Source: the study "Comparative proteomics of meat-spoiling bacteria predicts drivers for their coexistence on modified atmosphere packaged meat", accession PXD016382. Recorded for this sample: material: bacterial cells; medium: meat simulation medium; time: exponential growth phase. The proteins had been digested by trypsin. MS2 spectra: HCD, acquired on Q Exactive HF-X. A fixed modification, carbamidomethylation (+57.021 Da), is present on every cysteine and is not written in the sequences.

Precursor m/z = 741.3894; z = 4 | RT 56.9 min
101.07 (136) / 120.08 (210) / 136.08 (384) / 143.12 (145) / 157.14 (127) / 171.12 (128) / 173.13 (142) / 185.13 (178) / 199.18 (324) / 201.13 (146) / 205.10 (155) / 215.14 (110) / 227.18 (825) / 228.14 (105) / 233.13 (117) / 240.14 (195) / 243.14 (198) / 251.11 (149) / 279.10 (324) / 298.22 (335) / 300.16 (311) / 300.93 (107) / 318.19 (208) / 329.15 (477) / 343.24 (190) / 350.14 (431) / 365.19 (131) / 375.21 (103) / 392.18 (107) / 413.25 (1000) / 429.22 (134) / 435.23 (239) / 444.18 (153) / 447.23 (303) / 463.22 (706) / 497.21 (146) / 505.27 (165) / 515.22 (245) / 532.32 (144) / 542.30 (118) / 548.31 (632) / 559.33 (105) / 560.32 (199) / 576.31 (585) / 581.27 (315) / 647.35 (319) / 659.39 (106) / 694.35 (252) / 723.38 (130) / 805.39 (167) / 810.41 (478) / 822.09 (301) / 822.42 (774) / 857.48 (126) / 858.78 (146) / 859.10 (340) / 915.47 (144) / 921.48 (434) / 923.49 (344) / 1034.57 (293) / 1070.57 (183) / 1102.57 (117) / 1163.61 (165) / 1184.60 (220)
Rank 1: VTGIQPYGAFVSLDKDTQGLVHISECK - 0.60
Observed mass: 2961.528 Da
Fragment ions: 915.47 [y16++] | 1102.57 [y20++] | 822.09 [y22+++] | 921.48 [y25+++] | 201.13 [b2] | 240.14 [b3-H2O] | 173.13 [a2] | 101.07 [imm Q] | 120.08 [imm F] | 136.08 [imm Y] | 822.42 [y22+++ isotope]